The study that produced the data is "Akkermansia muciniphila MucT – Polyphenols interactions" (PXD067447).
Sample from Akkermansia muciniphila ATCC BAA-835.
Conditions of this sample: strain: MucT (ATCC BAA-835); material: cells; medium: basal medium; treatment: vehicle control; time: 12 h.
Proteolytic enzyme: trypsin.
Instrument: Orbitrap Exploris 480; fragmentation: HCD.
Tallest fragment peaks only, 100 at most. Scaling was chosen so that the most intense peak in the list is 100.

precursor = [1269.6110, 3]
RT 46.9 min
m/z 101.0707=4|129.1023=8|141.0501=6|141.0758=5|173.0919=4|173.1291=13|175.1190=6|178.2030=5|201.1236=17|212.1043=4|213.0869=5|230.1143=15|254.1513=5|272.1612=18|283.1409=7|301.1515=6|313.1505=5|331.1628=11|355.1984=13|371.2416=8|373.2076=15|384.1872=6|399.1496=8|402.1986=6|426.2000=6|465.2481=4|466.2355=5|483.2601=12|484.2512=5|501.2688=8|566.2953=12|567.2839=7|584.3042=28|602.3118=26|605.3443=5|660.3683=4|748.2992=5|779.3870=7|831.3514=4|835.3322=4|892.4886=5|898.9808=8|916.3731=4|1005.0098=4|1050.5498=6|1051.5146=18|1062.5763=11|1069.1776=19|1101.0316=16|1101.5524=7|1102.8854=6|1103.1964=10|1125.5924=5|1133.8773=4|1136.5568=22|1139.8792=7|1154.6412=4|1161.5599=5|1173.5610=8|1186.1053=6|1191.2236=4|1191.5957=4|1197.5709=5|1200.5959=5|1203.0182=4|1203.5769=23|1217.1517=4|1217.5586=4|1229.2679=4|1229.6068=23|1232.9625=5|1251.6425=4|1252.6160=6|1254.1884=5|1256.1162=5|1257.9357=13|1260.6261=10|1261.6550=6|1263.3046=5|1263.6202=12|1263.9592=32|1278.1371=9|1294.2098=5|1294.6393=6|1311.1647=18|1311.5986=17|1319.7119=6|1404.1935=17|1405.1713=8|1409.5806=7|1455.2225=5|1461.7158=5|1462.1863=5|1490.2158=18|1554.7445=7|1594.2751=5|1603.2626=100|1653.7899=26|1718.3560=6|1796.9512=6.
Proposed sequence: SLATQTPEGDWYSVAVCSDGSYGIEKGLIC(pam)SFPVR
Conf.: high, 90%
PTMs: propionamide on C30; Elemental formula: C168H256N42O55S2; Precursor error: +3.8 ppm; Share of listed intensity explained: 63%; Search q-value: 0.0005; Source protein: Malate dehydrogenase (mdh, B2UKY5); Protein's organism: Akkermansia muciniphila; Precursor neutral mass: 3805.811 Da; Residues whose order the peaks leave open: S1-L2, C17-D19, G20-I24, E25-K26, G27-L28, S31-F32, P33-V34
Interpreted peaks:
y1: 175.1190
y3: 371.2416
y5: 605.3443
y6: 779.3870
y7: 892.4886
y9: 1062.5763
y11: 1319.7119
y11²⁺: 660.3683
y16: 1796.9512
y16²⁺: 898.9808
y19²⁺: 1051.5146
y20²⁺: 1101.0316
y21²⁺: 1136.5568
y22²⁺: 1186.1053
y23²⁺: 1229.6068
y24²⁺: 1311.1647
y25²⁺: 1404.1935
y26²⁺: 1461.7158
y27²⁺: 1490.2158
y28²⁺: 1554.7445
y29²⁺: 1603.2626
y30²⁺: 1653.7899
b2: 201.1236
b3: 272.1612
b4: 373.2076
b5: 501.2688
b6: 602.3118
y29-H2O²⁺: 1594.2751
b3-H2O: 254.1513
b4-H2O: 355.1984
b5-H2O: 483.2601
b5-NH3: 484.2512
b6-H2O: 584.3042
a2: 173.1291
parent-H2O³⁺: 1263.6202
parent-NH3³⁺: 1263.9592
AT internal: 173.0919
TQ-H2O internal: 212.1043
TQ internal: 230.1143
ATQ-H2O internal: 283.1409
ATQ internal: 301.1515
TQT-H2O internal: 313.1505
TQT internal: 331.1628
ATQT internal: 402.1986
PEGDWY internal: 748.2992
Imm-Q: 101.0707